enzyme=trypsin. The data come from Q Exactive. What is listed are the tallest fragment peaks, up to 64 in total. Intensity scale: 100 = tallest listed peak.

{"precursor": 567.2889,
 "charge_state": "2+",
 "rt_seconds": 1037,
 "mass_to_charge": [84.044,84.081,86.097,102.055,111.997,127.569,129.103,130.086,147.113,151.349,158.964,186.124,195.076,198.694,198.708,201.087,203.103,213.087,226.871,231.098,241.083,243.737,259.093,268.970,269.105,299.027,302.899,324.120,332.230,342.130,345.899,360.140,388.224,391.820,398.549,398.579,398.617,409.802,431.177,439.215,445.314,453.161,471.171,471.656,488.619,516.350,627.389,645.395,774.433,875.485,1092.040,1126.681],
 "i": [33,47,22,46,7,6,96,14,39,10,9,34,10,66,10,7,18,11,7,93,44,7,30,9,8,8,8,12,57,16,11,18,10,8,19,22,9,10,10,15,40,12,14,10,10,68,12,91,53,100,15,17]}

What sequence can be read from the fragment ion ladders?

The precursor at m/z 567.2889, charge 2+, has a neutral mass of 1132.563 Da.

The y series goes from the C-terminus, and its starting value is water plus a proton (19.018):
y1 147.113: +128.095 = K
y3 332.230: +185.117 = possibly G + K
y4 445.314: +113.084 = L/I
y5 516.350: +71.036 = A
y6 645.395: +129.045 = E
y7 774.433: +129.038 = E
y8 875.485: +101.052 = T
End of the y ladder to MH+: 258.09 = a gap consistent with E + E

b fragments, read from the N-terminus, starting with one proton (1.007):
b2 259.093: +258.086 = a gap consistent with E + E
b3 360.140: +101.047 = T

Together the steps give [258.086]TEEAL[185.117]K, with each open stretch written as its mass. Mass does not tell L from I, so L stands for either.

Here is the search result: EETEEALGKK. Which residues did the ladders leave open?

EE accounts for the 258.086 gap (calc. 258.085).
GK accounts for the 185.117 gap (calc. 185.116).
Whole peptide: calculated 1132.561 Da, measured 1132.563.

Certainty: high, 99%
Fragment annotation: 84.044 Imm-E-H2O, 84.081 Imm-K-NH3, 86.097 Imm-L/I, 102.055 a1, 129.103 y1-H2O, 130.086 y1-NH3, 147.113 y1, 186.124 int(GK), 201.087 int(EA), 231.098 a2, 241.083 b2-H2O, 259.093 b2, 332.230 y3, 342.130 b3-H2O, 360.140 b3, 431.177 int(TEEA), 445.314 y4, 471.171 b4-H2O, 516.350 y5, 627.389 y6-H2O, 645.395 y6, 774.433 y7, 875.485 y8